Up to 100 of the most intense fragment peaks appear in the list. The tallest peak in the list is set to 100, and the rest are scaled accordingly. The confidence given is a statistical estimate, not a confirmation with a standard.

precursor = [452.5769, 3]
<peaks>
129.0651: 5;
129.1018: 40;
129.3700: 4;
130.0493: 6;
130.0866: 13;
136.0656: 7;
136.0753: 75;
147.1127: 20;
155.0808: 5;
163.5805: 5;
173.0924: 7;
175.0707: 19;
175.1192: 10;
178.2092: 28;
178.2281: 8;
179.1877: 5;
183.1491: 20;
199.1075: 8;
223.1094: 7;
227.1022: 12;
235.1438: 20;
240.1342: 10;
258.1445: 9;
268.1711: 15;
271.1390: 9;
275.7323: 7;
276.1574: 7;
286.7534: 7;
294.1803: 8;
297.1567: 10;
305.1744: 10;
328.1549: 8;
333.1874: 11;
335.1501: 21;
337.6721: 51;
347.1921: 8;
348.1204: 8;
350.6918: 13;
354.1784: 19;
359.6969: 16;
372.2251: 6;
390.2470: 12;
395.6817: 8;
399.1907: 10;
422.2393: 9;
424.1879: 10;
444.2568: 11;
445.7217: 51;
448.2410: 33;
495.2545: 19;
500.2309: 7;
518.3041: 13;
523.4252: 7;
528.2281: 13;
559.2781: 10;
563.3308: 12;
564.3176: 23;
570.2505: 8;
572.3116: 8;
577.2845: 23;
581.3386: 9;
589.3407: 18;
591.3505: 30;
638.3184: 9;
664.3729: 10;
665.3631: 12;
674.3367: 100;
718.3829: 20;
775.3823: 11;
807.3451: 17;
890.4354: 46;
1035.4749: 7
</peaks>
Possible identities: {"QK(+114.04)PITPETAEK": "99%"}
Precursor error: -0.3 ppm; Intensity explained: 39%; Residues whose order the peaks leave open: Q1-I4
Fragment matches: [(129.1018, "y1-H2O"), (130.0866, "y1-NH3"), (147.1127, "y1"), (258.1445, "y2-H2O"), (276.1574, "y2"), (333.1874, "b5-NH3++"), (337.6721, "y6++"), (347.1921, "y3"), (354.1784, "b2-NH3"), (399.1907, "internal PETA"), (448.2410, "y4"), (528.2281, "internal PETAE"), (559.2781, "y5-H2O"), (563.3308, "b4-H2O"), (564.3176, "b4-NH3"), (577.2845, "y5"), (581.3386, "b4"), (664.3729, "b5-H2O"), (665.3631, "b5-NH3"), (674.3367, "y6"), (775.3823, "y7")]

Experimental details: The sample analysed here came from Homo sapiens. Recorded for this sample: strain: HEK293T; material: cells; genotype: mysterin RING finger mutant (H4014N) overexpression; extract: K-ε-GG ubiquitin remnant peptide enrichment. Digest: trypsin. Fragmentation: HCD; instrument: Orbitrap Fusion Lumos.